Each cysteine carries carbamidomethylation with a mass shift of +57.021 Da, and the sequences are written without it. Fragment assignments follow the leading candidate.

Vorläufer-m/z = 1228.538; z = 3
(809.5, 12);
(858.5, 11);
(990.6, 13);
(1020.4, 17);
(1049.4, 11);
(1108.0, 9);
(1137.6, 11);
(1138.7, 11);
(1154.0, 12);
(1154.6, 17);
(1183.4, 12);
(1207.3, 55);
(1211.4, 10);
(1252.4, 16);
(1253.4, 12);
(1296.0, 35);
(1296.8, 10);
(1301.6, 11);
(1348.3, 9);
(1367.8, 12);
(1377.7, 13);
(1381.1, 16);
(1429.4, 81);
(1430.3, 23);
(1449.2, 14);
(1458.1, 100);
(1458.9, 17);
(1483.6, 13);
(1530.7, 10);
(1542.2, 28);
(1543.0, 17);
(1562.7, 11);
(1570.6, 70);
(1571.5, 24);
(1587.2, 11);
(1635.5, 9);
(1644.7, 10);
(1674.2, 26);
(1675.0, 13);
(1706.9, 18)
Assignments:
| m/z | ion |
|---|---|
| 990.6 | y8+ |
| 1137.6 | y9+ +F |
| 1252.4 | y10+ +D |
| 1154.0 | y22++ |
| 1296.0 | y25++ +P(ox)P(ox)G |
| 1429.4 | y28++ +PP(ox)G |
| 1458.1 | y29++ +G |
| 1570.6 | y32++ +GPA |
| 1377.7 | b16+ |
| 1644.7 | b19+ +PP(ox)G |
| 1543.0 | b34++ |
| 1674.2 | b36++ +DF |
| 809.5 | b10-H2O+ |
| 1020.4 | y19++ or b12-NH3+ |
| 1049.4 | b24++ or y20++ |
| 1207.3 | b14+ or b28-H2O++ |
| 1253.4 | y10+ 13C |
Likeliest peptide: GSQGSQGPAGPP(ox)GP(ox)P(ox)GPP(ox)GPP(ox)GVSGGGYDFGFEGDFYR
Confidence in the match: very low, 20%
Also possible: GSQGSQGPAGP(ox)P(ox)GPP(ox)GPP(ox)GPP(ox)GVSGGGYDFGFEGDFYR [very low, 10%]; none of these [medium, 70%]
Neutral mass: 3682.592 Da

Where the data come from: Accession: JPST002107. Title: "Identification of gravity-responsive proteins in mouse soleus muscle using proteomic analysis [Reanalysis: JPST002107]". Sample: Mus musculus. Experimental condition: strain: C57BL/6J; material: soleus muscle; treatment: hypergravity. Protease: trypsin. Measured on LTQ Orbitrap Elite. Fragment m/z values are accurate only to about 0.5.